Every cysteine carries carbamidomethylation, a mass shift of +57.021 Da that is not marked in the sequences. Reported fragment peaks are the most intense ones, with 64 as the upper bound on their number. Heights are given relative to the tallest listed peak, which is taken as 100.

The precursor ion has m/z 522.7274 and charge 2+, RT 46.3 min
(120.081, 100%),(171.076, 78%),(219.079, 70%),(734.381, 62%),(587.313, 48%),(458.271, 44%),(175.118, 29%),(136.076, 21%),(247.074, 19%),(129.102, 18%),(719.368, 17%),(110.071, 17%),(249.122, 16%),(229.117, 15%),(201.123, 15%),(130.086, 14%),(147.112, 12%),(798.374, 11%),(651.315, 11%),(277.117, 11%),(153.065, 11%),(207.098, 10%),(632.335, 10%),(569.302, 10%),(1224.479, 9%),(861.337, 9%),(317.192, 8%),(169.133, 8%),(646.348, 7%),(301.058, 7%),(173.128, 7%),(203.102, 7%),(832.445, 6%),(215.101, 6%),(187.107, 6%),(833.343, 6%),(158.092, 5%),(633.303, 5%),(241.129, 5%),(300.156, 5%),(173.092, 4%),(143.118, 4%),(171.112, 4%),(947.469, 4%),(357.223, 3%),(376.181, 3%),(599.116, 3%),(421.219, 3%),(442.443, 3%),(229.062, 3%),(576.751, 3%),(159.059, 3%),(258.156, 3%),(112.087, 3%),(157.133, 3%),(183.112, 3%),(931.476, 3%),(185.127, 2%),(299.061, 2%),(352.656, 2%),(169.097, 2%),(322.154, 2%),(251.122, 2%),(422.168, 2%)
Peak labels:
mz,ion
175.118,y1+
322.154,y2+
421.219,y3+
651.315,y5+
798.374,y6+
247.074,b2+
158.092,y1-NH3+
258.156,y2-CH4SO+
357.223,y3-CH4SO+
458.271,y4-CH4SO+
587.313,y5-CH4SO+
633.303,y5-H2O+
734.381,y6-CH4SO+
229.062,b2-H2O+
219.079,a2+
112.087,Imm-R-NH3
120.081,Imm-F
Ranking:
* DMFETVM(ox)R (0.99)
PTMs: oxidation on M7 | Chemical formula: C43H69N11O15S2 | Mass error: -1.3 ppm | Cleavages seen: 5 of 7 | From protein: HEAT repeat domain-containing protein (HMPREF9195_01524, A0AA87NPX7) | Protein positions: 208-215 | Precursor neutral mass: 1043.440 Da | Order not fixed by the main ion series: D1-M2, E4-T5

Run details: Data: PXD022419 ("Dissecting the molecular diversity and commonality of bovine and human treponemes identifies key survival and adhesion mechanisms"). The sample: material: cell pellet. The protease here was trypsin. Spectra from Q Exactive.